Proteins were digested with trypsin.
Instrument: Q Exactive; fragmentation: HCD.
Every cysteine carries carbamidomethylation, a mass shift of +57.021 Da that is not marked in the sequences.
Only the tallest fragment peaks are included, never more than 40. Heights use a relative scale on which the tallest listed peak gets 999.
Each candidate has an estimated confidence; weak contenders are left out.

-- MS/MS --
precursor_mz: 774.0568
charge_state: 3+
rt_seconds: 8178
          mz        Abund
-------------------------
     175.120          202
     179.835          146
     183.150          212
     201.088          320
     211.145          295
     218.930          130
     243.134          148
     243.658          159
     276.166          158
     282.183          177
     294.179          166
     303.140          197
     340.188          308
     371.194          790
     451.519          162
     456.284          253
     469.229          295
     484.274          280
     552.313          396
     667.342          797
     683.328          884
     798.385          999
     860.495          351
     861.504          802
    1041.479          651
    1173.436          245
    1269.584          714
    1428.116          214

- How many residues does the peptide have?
  Peptide length = 20 residues.

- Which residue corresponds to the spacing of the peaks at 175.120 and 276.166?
  They sit 101.046 apart, and that matches threonine (T) (residue mass 101.048).

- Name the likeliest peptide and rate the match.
  AELGIPLEEVDLNEMDYLTR - confident, 99%

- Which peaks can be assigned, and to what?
  798.385 = y(6), 683.328 = int PLEEVD, 667.342 = y(5), 371.194 = b(4), 1269.584 = y(10), 1041.479 = y(8), 552.313 = y(4), 201.088 = b(2), 340.188 = int PLE, 211.145 = int IP, 469.229 = int PLEE, 484.274 = b(5), 456.284 = a(5), 183.150 = int IP-CO, 175.120 = y(1), 276.166 = y(2), 243.134 = int EL

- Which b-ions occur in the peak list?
  b2, b4 and b5.

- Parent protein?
  Isopentenyl-diphosphate Delta-isomerase 1 (Idi1, P58044), residues 114 to 133.